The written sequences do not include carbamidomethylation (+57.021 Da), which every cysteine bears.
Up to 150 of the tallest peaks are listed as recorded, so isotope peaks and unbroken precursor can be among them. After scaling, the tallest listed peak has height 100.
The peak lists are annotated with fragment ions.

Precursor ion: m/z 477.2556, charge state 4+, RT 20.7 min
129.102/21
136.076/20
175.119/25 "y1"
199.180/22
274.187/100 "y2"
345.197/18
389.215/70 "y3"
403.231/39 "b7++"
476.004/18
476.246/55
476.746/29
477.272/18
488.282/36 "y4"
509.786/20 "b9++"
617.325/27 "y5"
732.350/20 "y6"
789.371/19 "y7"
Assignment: IKHPSEIVNVGDEVDVR, probability 99%
Modifications: none | Molecular formula: C82H136N24O28 | Calculated mass: 1904.9956 Da | Bond coverage: 9 of 16 | Order not shown by the fragments: I1-I7, V8-N9

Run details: Conditions of this sample: material: biological traces on historical clothing; extract: SDS-PAGE single band, trypsin digest. Enzyme used for proteolysis: trypsin. Recorded on Orbitrap Astral.